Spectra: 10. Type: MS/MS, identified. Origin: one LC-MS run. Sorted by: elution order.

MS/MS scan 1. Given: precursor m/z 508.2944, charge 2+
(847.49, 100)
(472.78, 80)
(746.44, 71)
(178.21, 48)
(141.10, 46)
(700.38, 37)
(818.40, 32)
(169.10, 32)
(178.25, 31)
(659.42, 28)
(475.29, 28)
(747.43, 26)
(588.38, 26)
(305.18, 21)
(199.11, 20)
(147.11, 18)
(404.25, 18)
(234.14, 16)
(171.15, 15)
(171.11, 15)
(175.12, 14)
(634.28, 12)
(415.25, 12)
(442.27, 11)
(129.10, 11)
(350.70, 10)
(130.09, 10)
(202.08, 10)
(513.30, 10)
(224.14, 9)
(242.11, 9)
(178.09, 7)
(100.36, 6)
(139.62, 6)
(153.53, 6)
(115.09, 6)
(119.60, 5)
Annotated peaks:
147.11 → y1
234.14 → y2
305.18 → y3
404.25 → y4
475.29 → y5
588.38 → y6
659.42 → y7
746.44 → y8
847.49 → y9
472.78 → y10++
169.10 → b2
129.10 → y1-H2O
130.09 → y1-NH3
415.25 → y9-H2O++
141.10 → a2
171.11 → internal AV
199.11 → internal PT
Peptide call: APTSALAVASK
Confidence: very strong, 99%
Competing matches: none close
Theoretical neutral mass: 1014.5710 Da | Bonds covered: 10 of 10

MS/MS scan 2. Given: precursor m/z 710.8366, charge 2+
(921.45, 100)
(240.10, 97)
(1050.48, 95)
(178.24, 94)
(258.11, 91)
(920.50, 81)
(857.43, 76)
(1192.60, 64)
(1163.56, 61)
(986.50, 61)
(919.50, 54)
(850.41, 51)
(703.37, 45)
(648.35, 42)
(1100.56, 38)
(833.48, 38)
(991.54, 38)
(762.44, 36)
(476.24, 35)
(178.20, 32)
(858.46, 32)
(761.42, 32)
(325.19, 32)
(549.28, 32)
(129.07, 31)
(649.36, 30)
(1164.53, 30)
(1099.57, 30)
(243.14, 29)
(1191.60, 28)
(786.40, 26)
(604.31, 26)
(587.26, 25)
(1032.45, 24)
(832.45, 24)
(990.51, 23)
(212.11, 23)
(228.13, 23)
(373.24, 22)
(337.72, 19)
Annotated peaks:
476.24 → y4
604.31 → y5
703.37 → y6
850.41 → y7
921.45 → y8
1050.48 → y9
1163.56 → y10
258.11 → b2
587.26 → y5-NH3
1032.45 → y9-H2O
1099.57 → y10-CH4SO
240.10 → b2-H2O
Peptide call: EQIEAM(ox)VQEAEK
Confidence: strong, 90%
Competing matches: none close
Theoretical neutral mass: 1419.6552 Da | Bonds covered: 7 of 11

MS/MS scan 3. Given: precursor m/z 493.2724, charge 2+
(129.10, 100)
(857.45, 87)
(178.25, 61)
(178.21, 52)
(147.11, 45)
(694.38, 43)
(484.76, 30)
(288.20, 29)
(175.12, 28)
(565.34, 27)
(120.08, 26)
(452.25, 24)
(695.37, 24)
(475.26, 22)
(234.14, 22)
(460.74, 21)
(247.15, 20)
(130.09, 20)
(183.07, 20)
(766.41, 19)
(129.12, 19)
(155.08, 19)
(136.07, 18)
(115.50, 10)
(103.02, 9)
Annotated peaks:
147.11 → y1
234.14 → y2
452.25 → y4
565.34 → y5
694.38 → y6
857.45 → y7
129.10 → y1-H2O
130.09 → y1-NH3
484.76 → precursor-NH3++
120.08 → immonium F
136.07 → immonium Y
Peptide call: KYELFASK
Confidence: very strong, 99%
Competing matches: none close
Theoretical neutral mass: 984.5280 Da | Bonds covered: 6 of 7

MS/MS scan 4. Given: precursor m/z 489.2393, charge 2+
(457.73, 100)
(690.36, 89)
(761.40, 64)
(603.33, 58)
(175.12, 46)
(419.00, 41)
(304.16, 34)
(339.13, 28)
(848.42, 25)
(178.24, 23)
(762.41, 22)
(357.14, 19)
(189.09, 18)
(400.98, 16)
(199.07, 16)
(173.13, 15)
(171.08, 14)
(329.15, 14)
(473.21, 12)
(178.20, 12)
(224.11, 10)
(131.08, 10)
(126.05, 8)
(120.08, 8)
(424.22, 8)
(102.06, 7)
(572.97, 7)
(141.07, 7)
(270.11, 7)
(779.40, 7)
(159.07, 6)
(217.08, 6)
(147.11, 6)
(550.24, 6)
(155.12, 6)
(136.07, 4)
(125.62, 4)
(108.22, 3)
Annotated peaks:
175.12 → y1
304.16 → y2
603.33 → y4
690.36 → y5
761.40 → y6
848.42 → y7
217.08 → b2
199.07 → b2-H2O
270.11 → b3-H2O
357.14 → b4-H2O
102.06 → a1
189.09 → a2
Peptide call: ESASLWER
Confidence: very strong, 99%
Competing matches: none close
Theoretical neutral mass: 976.4614 Da | Bonds covered: 6 of 7

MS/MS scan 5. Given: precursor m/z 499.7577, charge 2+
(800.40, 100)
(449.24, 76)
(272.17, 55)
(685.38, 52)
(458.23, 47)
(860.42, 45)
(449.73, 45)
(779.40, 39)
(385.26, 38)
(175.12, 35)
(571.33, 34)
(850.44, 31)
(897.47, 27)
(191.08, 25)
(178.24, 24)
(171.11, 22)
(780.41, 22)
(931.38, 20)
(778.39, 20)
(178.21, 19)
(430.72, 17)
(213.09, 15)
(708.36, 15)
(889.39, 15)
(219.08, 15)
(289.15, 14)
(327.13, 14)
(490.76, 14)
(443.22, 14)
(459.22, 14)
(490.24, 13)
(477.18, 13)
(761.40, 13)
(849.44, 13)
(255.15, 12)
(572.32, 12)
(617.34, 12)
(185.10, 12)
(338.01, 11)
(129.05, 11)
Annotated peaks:
175.12 → y1
272.17 → y2
385.26 → y3
571.33 → y4
685.38 → y5
800.40 → y6
897.47 → y7
449.24 → y7++
255.15 → y2-NH3
171.11 → a2
490.76 → precursor-H2O++
213.09 → internal PD
327.13 → internal PDN
Peptide call: TPDNWIPR
Confidence: very strong, 99%
Competing matches: none close
Theoretical neutral mass: 997.4981 Da | Bonds covered: 7 of 7

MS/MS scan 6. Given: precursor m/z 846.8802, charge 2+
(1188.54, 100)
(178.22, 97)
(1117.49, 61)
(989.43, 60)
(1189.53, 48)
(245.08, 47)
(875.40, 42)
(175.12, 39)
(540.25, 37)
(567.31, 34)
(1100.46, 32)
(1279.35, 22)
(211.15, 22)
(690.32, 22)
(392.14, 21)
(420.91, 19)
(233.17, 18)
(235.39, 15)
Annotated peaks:
175.12 → y1
875.40 → y7
989.43 → y8
1117.49 → y9
1188.54 → y10
245.08 → b2
392.14 → b3
1100.46 → y9-NH3
Peptide call: EDFLAQNSFTSYDR
Confidence: very strong, 99%
Competing matches: none close
Theoretical neutral mass: 1691.7427 Da | Bonds covered: 7 of 13

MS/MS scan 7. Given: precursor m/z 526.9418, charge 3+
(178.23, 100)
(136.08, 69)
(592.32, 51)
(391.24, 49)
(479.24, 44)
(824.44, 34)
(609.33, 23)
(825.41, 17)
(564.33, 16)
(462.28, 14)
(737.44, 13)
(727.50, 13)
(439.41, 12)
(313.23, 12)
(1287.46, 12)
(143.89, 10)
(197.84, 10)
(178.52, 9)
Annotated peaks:
391.24 → y3
462.28 → y4
609.33 → y5
824.44 → y7
479.24 → b5
592.32 → b6
564.33 → a6
136.08 → immonium Y
Peptide call: HNAVGIYSQFAPFK
Confidence: strong, 90%
Competing matches: none close
Theoretical neutral mass: 1577.7991 Da | Bonds covered: 6 of 13

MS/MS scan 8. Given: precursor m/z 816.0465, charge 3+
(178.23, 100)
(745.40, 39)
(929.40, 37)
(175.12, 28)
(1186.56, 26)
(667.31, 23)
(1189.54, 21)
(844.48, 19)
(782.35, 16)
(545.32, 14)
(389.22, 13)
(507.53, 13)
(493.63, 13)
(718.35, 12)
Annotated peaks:
175.12 → y1
389.22 → y3
667.31 → y5
929.40 → y7
1186.56 → y10
545.32 → b5
745.40 → b7
844.48 → b8
1189.54 → b11
Peptide call: RVAAFAEVDDDAGSLFDYDVDR
Confidence: strong, 90%
Competing matches: none close
Theoretical neutral mass: 2445.1084 Da | Bonds covered: 9 of 21

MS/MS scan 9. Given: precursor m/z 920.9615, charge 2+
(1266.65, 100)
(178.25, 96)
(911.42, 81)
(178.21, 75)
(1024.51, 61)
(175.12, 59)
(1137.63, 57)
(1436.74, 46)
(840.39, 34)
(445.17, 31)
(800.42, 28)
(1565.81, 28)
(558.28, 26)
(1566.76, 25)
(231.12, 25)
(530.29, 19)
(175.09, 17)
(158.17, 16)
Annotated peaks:
175.12 → y1
840.39 → y7
911.42 → y8
1024.51 → y9
1266.65 → y11
1436.74 → y13
1565.81 → y14
445.17 → b4-NH3
Peptide call: QFEGIELIASENFTSR
Confidence: strong, 90%
Competing matches: none close
Theoretical neutral mass: 1839.9003 Da | Bonds covered: 7 of 15

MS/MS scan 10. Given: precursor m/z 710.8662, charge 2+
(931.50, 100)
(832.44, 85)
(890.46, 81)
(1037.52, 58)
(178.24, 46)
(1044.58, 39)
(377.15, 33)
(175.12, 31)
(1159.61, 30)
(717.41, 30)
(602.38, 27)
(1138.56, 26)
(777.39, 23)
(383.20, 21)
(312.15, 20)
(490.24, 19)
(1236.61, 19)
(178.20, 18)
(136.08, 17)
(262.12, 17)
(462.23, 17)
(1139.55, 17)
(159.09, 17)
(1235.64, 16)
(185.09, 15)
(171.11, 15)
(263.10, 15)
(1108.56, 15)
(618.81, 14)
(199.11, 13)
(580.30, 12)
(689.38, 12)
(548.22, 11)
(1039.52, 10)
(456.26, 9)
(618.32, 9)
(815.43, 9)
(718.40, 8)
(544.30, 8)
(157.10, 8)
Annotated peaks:
175.12 → y1
602.38 → y4
717.41 → y5
832.44 → y6
931.50 → y7
1044.58 → y8
1159.61 → y9
580.30 → y9++
262.12 → b3
377.15 → b4
263.10 → internal FD
159.09 → immonium W
Peptide call: GGFDLVDDWLKR
Confidence: very strong, 99%
Competing matches: none close
Theoretical neutral mass: 1419.7147 Da | Bonds covered: 7 of 11

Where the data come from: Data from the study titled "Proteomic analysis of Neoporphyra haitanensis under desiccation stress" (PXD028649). The sample was taken from Pyropia haitanensis. Freeze-dried thalli lysed in SDT buffer, acetone-precipitated, trypsin-digested, desalted; peptides fractionated and analysed by nano-LC (Easy-nLC 1200, PepMap C18) MS/MS on an Orbitrap Fusion Lumos; label-free quantification. Recorded for this sample: material: thalli; treatment: hydrated (control). Cleavage enzyme: trypsin. The measurements used Orbitrap Fusion Lumos as the mass spectrometer and HCD for fragmentation.